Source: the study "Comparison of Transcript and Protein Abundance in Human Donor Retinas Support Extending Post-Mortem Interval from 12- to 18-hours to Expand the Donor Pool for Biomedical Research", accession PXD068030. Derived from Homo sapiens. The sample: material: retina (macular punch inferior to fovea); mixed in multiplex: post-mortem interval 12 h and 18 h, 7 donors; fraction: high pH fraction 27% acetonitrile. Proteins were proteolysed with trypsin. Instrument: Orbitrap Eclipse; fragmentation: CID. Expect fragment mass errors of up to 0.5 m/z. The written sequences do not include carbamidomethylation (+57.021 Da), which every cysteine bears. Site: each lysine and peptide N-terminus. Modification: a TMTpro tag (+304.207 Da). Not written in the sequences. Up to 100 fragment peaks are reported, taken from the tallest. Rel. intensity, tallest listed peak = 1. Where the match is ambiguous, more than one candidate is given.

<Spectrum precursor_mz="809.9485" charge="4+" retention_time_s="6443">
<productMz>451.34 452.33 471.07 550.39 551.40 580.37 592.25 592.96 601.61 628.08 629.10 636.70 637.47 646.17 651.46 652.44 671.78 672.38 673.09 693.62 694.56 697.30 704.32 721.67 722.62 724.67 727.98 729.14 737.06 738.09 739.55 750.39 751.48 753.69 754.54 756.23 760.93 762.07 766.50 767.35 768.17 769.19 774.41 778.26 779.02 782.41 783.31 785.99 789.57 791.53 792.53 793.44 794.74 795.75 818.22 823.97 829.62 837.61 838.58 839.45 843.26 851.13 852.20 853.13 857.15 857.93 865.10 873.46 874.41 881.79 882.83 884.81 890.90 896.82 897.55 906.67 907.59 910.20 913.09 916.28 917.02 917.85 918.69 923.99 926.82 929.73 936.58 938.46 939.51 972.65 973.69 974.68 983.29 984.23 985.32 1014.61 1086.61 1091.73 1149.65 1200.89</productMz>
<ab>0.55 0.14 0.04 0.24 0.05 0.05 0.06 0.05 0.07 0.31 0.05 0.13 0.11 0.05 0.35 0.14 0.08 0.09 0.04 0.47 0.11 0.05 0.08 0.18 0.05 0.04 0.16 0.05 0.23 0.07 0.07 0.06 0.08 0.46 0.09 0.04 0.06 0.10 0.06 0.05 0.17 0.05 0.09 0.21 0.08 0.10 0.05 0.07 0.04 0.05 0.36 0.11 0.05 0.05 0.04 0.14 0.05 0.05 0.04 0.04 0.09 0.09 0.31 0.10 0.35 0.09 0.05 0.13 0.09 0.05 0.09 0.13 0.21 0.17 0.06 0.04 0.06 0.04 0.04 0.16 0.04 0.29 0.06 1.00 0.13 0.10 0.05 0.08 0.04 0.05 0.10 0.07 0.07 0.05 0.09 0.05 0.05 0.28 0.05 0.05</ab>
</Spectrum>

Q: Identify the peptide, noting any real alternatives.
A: LIDQVVQTALSETQDPEEVSVTVK
Probability: 0.99
Alternative assignments: n/a

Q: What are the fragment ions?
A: {"y1": 451.34, "b10^2": 693.62, "b12-H2O^2": 792.53, "y3": 651.46, "b13^2": 852.20, "y2": 550.39, "y11^2": 768.17, "b14^2": 916.28, "y1 M+1": 452.33, "y3 M+1": 652.44, "y14^2": 926.82, "b5": 873.46, "b15^2": 973.69, "b4": 774.41, "y13^2": 882.83, "b5 M+1": 874.41, "y4": 750.39, "y2 M+1": 551.40, "y6": 936.58, "y5": 837.61, "b6": 972.65}

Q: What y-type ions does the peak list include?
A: y1, y2, y3, y4, y5, y6, y11, y13 and y14.

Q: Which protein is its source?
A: Clathrin heavy chain 1 (CLTC, Q00610), residues 970 to 993.

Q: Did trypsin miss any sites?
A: The peptide contains none.